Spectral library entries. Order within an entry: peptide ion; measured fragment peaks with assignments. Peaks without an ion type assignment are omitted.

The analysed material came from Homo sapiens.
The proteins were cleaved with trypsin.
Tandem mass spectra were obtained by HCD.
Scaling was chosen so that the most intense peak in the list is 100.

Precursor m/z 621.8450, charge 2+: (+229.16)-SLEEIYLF
* 120.081 19 [immonium F]
* 136.076 70 [immonium Y]
* 166.087 7 [y1]
* 230.170 8 [whole tag]
* 279.170 6 [y2]
* 317.203 4 [b1]
* 430.286 9 [b2]
* 531.336 3 [a3]
* 559.329 17 [b3]
* 660.377 14 [a4]
* 666.347 2 [y5-H2O]
* 688.372 100 [b4]
* 773.463 13 [a5]
* 801.456 45 [b5]
* 936.525 4 [a6]
* 964.519 8 [b6]
Reliability: 99%

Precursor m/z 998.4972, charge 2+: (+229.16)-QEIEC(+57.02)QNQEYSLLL
* 133.043 19 [immonium C(cam)]
* 136.076 64 [immonium Y]
* 230.171 16 [whole tag]
* 245.186 10 [y2]
* 372.152 10 [int NQE]
* 487.272 45 [b2]
* 572.365 8 [a3]
* 600.355 67 [b3]
* 701.400 9 [a4]
* 729.399 100 [b4]
* 861.439 11 [a5]
* 889.429 51 [b5]
* 989.499 9 [precursor-H2O(2+)]
* 1017.488 39 [b6]
* 1131.525 38 [b7]
* 1259.587 19 [b8]
* 1388.636 11 [b9]
* 1620.705 7 [b11-H2O]
Reliability: 99%

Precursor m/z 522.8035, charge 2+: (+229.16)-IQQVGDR
* 112.087 15 [immonium R-NH3]
* 158.092 28 [y1-NH3]
* 175.119 84 [y1]
* 230.170 100 [whole tag]
* 273.119 5 [y2-NH3]
* 315.260 32 [a1]
* 330.141 5 [y3-NH3]
* 343.254 50 [b1]
* 471.313 14 [b2]
* 514.287 5 [precursor-NH3(2+)]
* 571.378 6 [a3]
* 599.372 15 [b3]
* 685.325 8 [y6-NH3]
* 698.444 6 [b4]
* 870.492 17 [b6]
Reliability: 95%

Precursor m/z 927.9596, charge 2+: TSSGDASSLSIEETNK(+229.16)
* 145.061 8 [int SG]
* 159.077 5 [int AS]
* 161.092 11 [a2]
* 171.077 16 [b2-H2O]
* 175.072 6 [int SS]
* 189.087 10 [b2]
* 201.124 8 [int SL]
* 230.170 70 [whole tag]
* 244.093 9 [int GDA]
* 258.109 10 [b3-H2O]
* 260.088 26 [int SGD]
* 315.130 6 [b4-H2O]
* 331.125 13 [int SGDA]
* 347.120 16 [int SSGD]
* 376.276 43 [y1]
* 430.158 14 [b5-H2O]
* 448.168 13 [b5]
* 490.319 39 [y2]
* 501.193 15 [b6-H2O]
* 519.205 7 [b6]
* 591.367 57 [y3]
* 702.400 6 [y4-H2O]
* 720.409 47 [y4]
* 831.442 19 [y5-H2O]
* 849.452 96 [y5]
* 962.536 46 [y6]
* 1031.554 13 [y7-H2O]
* 1049.569 100 [y7]
* 1162.653 27 [y8]
* 1231.678 7 [y9-H2O]
* 1249.684 34 [y9]
* 1336.717 30 [y10]
Reliability: 99%

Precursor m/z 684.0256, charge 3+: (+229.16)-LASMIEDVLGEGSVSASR
* 169.097 4 [int SV-H2O]
* 175.119 18 [y1]
* 187.071 5 [int GE]
* 187.108 9 [int SV]
* 227.066 10 [int ED-H2O]
* 230.170 35 [whole tag]
* 243.134 6 [int IE]
* 245.077 9 [int ED]
* 245.126 8 [y2-NH3]
* 333.190 5 [y3]
* 343.254 15 [b1]
* 358.161 10 [int IED]
* 403.193 5 [y4-NH3]
* 414.291 13 [b2]
* 420.221 13 [y4]
* 501.324 23 [b3]
* 519.288 7 [y5]
* 604.370 10 [a4]
* 606.319 12 [y6]
* 614.352 11 [b4-H2O]
* 632.364 100 [b4]
* 645.330 4 [y7-H2O]
* 663.342 41 [y7]
* 717.457 7 [a5]
* 745.449 38 [b5]
* 792.384 17 [y8]
* 831.392 5 [y9-H2O]
* 849.406 81 [y9]
* 874.490 11 [b6]
* 962.487 25 [y10]
* 989.518 94 [b7]
* 1088.586 6 [b8]
Reliability: 99%

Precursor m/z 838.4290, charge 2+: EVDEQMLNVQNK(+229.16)
* 201.123 43 [a2]
* 211.108 28 [b2-H2O]
* 217.082 17 [int DE-CO]
* 217.137 6 [int ML-CO]
* 228.134 11 [int LN]
* 229.118 11 [b2]
* 230.170 88 [whole tag]
* 232.112 5 [int QM-CO]
* 240.098 17 [int EQ-H2O]
* 245.077 74 [int DE]
* 245.132 5 [int ML]
* 258.108 20 [int EQ]
* 260.106 9 [int QM]
* 326.135 41 [b3-H2O]
* 344.146 13 [b3]
* 355.125 23 [int DEQ-H2O]
* 359.175 8 [int MLN]
* 371.137 7 [int EQM-H2O]
* 373.136 51 [int DEQ]
* 376.276 54 [y1]
* 389.149 5 [int EQM]
* 455.178 17 [b4-H2O]
* 472.204 10 [int VDEQ]
* 473.188 10 [b4]
* 473.292 9 [y2-NH3]
* 490.319 76 [y2]
* 504.176 10 [int DEQM]
* 583.236 13 [b5-H2O]
* 600.367 12 [y3-H2O]
* 601.251 10 [b5]
* 601.351 32 [y3-NH3]
* 618.378 100 [y3]
* 700.420 6 [y4-NH3]
* 714.276 10 [b6-H2O]
* 717.446 57 [y4]
* 732.287 7 [b6]
* 814.462 20 [y5-NH3]
* 831.489 91 [y5]
* 927.547 12 [y6-NH3]
* 944.573 57 [y6]
* 1058.589 9 [y7-NH3]
* 1075.614 34 [y7]
* 1186.645 5 [y8-NH3]
* 1203.671 9 [y8]
Reliability: 99%